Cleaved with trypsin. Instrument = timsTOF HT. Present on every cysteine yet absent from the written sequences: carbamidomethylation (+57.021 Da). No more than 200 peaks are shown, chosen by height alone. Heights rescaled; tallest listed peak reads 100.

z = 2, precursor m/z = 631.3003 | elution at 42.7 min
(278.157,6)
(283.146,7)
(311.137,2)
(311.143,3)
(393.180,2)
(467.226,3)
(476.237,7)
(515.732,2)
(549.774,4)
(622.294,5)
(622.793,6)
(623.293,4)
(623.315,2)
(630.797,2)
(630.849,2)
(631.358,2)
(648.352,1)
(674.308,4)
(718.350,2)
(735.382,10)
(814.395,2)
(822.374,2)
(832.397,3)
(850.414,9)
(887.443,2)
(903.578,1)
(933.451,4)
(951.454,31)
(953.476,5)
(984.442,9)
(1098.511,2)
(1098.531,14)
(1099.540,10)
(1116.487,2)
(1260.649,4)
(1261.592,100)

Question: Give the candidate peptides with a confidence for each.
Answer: YFTDSVRN[+0.9840]MK 99%

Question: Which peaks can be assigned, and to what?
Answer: 278.157 -> y2 | 393.180 -> y3 | 648.352 -> y5 | 735.382 -> y6 | 850.414 -> y7 | 951.454 -> y8 | 476.237 -> y8^2 | 1098.531 -> y9 | 549.774 -> y9^2 | 311.137 -> b2 | 984.442 -> b8 | 718.350 -> y6-NH3 | 832.397 -> y7-H2O | 933.451 -> y8-H2O | 467.226 -> y8-H2O^2 | 283.146 -> a2 | 622.294 -> parent-H2O^2 | 622.793 -> parent-NH3^2 | 1261.592 -> parent | 623.293 -> parent-NH3^2 isotope | 1099.540 -> y9 isotope

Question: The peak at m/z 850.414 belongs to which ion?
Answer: Peak at m/z 850.414, assigned y7: the last 7 residues (DSVRNMK), charge 1+.

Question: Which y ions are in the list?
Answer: y2, y3, y5, y6, y7, y8 and y9.

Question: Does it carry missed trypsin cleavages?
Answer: It contains 1, located after R7.

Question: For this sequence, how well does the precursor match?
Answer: m/z (calc) = 631.2977; error = +4.1 ppm.